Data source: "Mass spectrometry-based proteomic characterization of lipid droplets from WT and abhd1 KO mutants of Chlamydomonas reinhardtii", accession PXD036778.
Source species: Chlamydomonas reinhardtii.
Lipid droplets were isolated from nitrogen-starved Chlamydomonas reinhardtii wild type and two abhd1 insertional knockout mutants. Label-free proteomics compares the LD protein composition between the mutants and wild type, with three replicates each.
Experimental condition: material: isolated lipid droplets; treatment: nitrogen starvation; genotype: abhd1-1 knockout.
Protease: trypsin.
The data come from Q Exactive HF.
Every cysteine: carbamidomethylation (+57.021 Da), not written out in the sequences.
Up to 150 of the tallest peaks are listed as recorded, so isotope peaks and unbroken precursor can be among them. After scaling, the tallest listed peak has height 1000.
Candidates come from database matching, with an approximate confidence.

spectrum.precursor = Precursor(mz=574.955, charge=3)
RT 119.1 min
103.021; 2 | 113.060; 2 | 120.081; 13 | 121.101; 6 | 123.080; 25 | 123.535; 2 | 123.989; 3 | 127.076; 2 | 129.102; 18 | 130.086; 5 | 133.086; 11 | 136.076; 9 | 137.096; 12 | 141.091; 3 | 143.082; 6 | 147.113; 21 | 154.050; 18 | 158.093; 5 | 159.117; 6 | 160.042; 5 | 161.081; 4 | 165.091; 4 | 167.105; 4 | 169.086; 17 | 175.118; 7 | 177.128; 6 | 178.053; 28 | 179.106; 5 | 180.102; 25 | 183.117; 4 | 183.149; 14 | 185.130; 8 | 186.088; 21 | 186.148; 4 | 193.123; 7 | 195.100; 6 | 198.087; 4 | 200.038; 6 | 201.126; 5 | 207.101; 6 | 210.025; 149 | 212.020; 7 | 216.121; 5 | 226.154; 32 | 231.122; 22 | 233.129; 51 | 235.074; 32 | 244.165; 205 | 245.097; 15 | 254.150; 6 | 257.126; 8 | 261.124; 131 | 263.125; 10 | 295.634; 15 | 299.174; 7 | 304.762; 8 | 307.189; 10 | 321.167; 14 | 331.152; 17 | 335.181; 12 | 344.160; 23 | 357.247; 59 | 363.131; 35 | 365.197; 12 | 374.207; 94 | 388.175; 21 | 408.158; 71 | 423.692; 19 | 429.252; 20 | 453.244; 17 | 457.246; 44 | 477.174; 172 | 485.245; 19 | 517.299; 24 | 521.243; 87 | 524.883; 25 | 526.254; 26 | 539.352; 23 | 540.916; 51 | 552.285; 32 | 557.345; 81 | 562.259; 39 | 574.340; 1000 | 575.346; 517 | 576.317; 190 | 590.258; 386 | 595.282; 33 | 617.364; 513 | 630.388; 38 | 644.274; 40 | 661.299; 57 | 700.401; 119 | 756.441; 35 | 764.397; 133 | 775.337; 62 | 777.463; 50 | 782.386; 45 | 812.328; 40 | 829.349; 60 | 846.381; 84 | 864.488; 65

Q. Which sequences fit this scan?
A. SM[Oxidation]QNLANALM[Oxidation]PYLPK
Assignment confidence: almost certain, 99%

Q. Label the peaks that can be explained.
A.
y(1)-H2O: 129.102
y(1)-NH3: 130.086
immonium Y: 136.076
y(1): 147.113
AN-CO internal: 158.093
LA internal: 185.130
AN internal: 186.088
y(2)-H2O: 226.154
LM[Oxidation]-CO internal: 233.129
b(2): 235.074
y(2): 244.165
M[Oxidation]P internal: 245.097
ANA internal: 257.126
LM[Oxidation] internal: 261.124
y(3): 357.247
b(3): 363.131
PYL internal: 374.207
M[Oxidation]PY internal: 408.158
b(4): 477.174
LM[Oxidation]PY internal: 521.243
b(5): 590.258
y(5): 617.364
b(6)-NH3: 644.274
b(6): 661.299
y(6)-CH4SO: 700.401
y(6): 764.397
b(7): 775.337
b(8)-NH3: 829.349
b(8): 846.381

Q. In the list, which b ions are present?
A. b2, b3, b4, b5, b6, b7 and b8.

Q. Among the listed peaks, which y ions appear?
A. y1, y2, y3, y5 and y6.

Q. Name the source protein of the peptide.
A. Uncharacterized protein (CHLRE_02g115800v5, A0A2K3E3B1), residues 235 to 249.